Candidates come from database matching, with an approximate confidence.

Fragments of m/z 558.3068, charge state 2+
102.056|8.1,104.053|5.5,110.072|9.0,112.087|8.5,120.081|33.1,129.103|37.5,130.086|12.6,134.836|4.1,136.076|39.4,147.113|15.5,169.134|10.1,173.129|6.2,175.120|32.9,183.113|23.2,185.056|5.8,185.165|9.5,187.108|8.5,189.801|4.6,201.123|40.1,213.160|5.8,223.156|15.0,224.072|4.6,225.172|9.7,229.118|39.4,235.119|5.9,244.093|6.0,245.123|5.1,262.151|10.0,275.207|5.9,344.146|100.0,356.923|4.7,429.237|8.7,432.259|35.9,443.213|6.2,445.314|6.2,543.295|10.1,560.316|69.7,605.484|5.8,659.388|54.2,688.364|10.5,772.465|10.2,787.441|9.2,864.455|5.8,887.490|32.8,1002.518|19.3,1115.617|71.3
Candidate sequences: {"LDDLVQGLSR": 0.99}
Modified residues: none; Elemental formula: C47H82N14O17; Backbone bonds with an ion: 8 of 9; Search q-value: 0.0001; Protein: Uncharacterized HTH-type transcriptional regulator YerO (yerO, O31500); Position in protein: 185-194; Species: Bacillus subtilis; Measured neutral mass: 1114.599 Da; Order taken from the database: G7-L8
What each peak is:
  175.120 y1 +R
  262.151 y2 +S
  432.259 y4 +GL
  560.316 y5 +Q
  659.388 y6 +V
  772.465 y7 +L
  887.490 y8 +D
  1002.518 y9 +D
  229.118 b2 +LD
  344.146 b3 +D
  245.123 y2-NH3
  543.295 y5-NH3
  201.123 a2
  185.165 LV-CO internal
  213.160 LV internal
  443.213 DDLV internal
  112.087 imm(R-NH3)

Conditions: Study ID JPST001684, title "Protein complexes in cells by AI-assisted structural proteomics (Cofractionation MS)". This one is from Bacillus subtilis subsp. subtilis str. 168. Recorded for this sample: strain: 168. Cleaved with trypsin. Instrument | Q Exactive.